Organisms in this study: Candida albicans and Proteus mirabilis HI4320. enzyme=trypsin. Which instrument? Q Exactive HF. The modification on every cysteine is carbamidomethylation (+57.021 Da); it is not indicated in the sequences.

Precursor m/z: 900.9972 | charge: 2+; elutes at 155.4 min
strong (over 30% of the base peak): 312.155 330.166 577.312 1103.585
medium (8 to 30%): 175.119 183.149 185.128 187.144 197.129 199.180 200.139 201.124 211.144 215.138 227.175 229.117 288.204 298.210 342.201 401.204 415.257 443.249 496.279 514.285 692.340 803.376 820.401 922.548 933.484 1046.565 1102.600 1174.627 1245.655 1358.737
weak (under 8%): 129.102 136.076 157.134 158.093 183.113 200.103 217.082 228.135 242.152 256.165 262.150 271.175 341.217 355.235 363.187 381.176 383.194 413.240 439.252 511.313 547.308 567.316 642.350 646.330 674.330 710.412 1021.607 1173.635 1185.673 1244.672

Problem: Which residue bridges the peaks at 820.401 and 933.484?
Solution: The interval measures 113.083 and matches leucine or isoleucine (L/I), residue mass 113.084.

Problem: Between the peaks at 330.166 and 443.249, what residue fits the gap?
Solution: Here the gap is 113.083, a match for leucine or isoleucine (L/I) with its residue mass of 113.084.

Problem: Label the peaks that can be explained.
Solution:
175.12  y1 +R
288.20  y2 +L
577.31  y5 +GMT
692.34  y6 +N[Deamidated]
820.40  y7 +Q
933.48  y8 +I
1046.57  y9 +L
1103.59  y10 +G
1174.63  y11 +A
1245.66  y12 +A
1358.74  y13 +L
215.14  b2 +LT
330.17  b3 +D
443.25  b4 +I
158.09  y1-17
271.18  y2-17
674.33  y6-18
803.38  y7-17
197.13  b2-18
312.16  b3-18
187.14  a2
415.26  a4
157.13  LA-28 internal
185.13  LA internal
199.18  IL-28 internal
200.10  AAG internal
201.12  DI-28 internal
217.08  TD internal
227.18  IL internal
229.12  DI internal
242.15  IQ internal
256.17  LAA internal
298.21  ILA internal
342.20  DIL internal
355.24  LIQ internal
413.24  DILA internal

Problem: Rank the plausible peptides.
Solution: LTDILAAGLIQN[Deamidated]GMTLR - very high

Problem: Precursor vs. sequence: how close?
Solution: Error in ppm: -0.9 (calculated m/z 900.9980).

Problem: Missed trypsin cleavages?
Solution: No site was missed.